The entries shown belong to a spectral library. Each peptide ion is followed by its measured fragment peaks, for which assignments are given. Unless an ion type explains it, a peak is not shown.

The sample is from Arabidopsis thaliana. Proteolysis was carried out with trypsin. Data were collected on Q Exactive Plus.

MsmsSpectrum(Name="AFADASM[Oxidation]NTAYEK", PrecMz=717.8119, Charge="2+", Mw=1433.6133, mz_values=[120.081, 129.102, 130.087, 136.076, 141.066, 147.113, 159.077, 187.072, 191.118, 219.113, 258.110, 258.144, 276.156, 290.151, 334.141, 345.141, 405.176, 439.219, 510.259, 611.308, 725.348, 872.387, 895.416, 942.395, 959.418, 966.461, 1030.451, 1081.484, 1127.460, 1145.480, 1152.516, 1198.512, 1216.513], intensity_values=[61, 20, 11, 6, 4, 25, 4, 10, 100, 78, 9, 5, 7, 10, 11, 4, 11, 17, 10, 7, 11, 10, 13, 4, 26, 13, 19, 16, 5, 25, 15, 6, 30], ann=["imm(F)", "y1-18", "y1-17", "imm(Y)", "int. AS-18", "y1", "int. AS", "int. AD", "a2", "b2", "int. ADA", "y2-18", "y2", "b3", "int. FAD", "int. ADAS", "b4", "y3", "y4", "y5", "y6", "y7", "y8-64", "y8-17", "y8", "y9-64", "y9", "y10-64", "y10-18", "y10", "y11-64", "y11-18", "y11"])
Confidence: very strong, 99%

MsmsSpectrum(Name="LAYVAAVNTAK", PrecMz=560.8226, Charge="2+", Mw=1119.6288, mz_values=[84.081, 86.097, 129.102, 130.086, 136.076, 147.113, 157.133, 185.128, 319.197, 334.178, 348.191, 433.242, 495.272, 532.310, 603.349, 674.383, 773.452, 936.516, 989.535, 1007.542], intensity_values=[28, 65, 100, 6, 85, 14, 26, 24, 5, 5, 16, 11, 6, 9, 13, 53, 21, 15, 6, 8], ann=["imm(K-17)", "imm(L/I)", "y1-18", "y1-17", "imm(Y)", "y1", "a2", "b2", "y3", "int. AYV", "b3", "y4", "y10-18^2", "y5", "y6", "y7", "y8", "y9", "y10-18", "y10"])
Confidence: very strong, 99%

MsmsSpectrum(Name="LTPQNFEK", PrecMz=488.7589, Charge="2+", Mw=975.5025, mz_values=[70.066, 74.061, 84.045, 84.081, 86.097, 101.072, 102.055, 120.081, 129.102, 130.086, 147.112, 187.144, 197.129, 198.123, 215.139, 226.118, 262.118, 340.161, 381.692, 391.159, 423.225, 432.216, 537.266, 616.270, 647.315, 648.295, 665.324, 744.365, 762.377, 863.423], intensity_values=[43, 8, 6, 25, 100, 4, 5, 16, 30, 11, 22, 69, 3, 3, 39, 13, 3, 11, 80, 3, 4, 4, 16, 11, 3, 6, 14, 3, 68, 5], ann=["imm(P)", "imm(T)", "imm(E-18)", "imm(K-17)", "imm(L/I)", "imm(Q)", "imm(E)", "imm(F)", "y1-18", "y1-17", "y1", "a2", "b2-18", "int. PQ-28", "b2", "int. PQ", "int. NF", "int. PQN", "y6^2", "int. NFE", "y3", "y7^2", "y4", "int. PQNFE", "y5-18", "y5-17", "y5", "y6-18", "y6", "y7"])
Confidence: very strong, 99%